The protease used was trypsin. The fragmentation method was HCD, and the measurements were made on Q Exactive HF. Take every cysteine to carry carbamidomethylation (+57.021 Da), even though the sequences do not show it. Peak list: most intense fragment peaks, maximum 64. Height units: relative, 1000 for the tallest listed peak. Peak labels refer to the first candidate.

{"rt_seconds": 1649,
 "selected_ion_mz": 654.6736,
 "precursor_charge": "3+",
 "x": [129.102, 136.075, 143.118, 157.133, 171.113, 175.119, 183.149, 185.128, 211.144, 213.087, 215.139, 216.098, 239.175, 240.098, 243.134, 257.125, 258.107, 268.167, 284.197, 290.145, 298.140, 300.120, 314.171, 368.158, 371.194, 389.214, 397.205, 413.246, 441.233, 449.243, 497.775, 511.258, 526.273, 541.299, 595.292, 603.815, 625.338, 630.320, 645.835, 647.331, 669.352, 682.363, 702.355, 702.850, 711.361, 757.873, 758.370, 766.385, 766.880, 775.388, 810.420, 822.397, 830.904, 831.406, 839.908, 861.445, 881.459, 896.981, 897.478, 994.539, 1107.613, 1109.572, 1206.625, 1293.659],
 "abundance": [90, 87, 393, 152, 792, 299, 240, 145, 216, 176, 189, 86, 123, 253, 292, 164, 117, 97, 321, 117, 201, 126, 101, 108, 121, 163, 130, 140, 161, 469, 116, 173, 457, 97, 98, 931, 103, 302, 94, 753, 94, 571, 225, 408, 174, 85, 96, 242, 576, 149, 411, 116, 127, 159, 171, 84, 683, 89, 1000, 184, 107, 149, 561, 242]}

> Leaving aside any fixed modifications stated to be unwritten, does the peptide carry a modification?
No, nothing to report.

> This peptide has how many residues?
The peptide is 18 residues long.

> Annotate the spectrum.
a2 143.12 | internal AL-CO 157.13 | b2 171.11 | y1 175.12 | internal AL 185.13 | internal PD 213.09 | internal LE-CO 215.14 | internal QS 216.10 | internal EQ-H2O 240.10 | internal LE 243.13 | internal QQ 257.13 | internal EQ 258.11 | b3 284.20 | y2 290.15 | internal SPD 300.12 | internal ALE 314.17 | internal LEQ 371.19 | y3 389.21 | y7-NH3++ 397.21 | y8++ 441.23 | y9++ 497.78 | y4 526.27 | b5 541.30 | y11++ 603.82 | y5 625.34 | y12++ 647.33 | b6 669.35 | y6 682.36 | y13-H2O++ 702.36 | y13-NH3++ 702.85 | y13++ 711.36 | y14-H2O++ 766.39 | y14-NH3++ 766.88 | y14++ 775.39 | y7 810.42 | y15-H2O++ 830.90 | y15-H2O++ M+1 831.41 | y15++ 839.91 | y8 881.46 | y9 994.54 | y10 1109.57 | y11 1206.63 | y12 1293.66

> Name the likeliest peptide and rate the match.
VALEQQSPDIAQGVHVDR (prob. 99%)

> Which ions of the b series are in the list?
b2, b3, b5 and b6.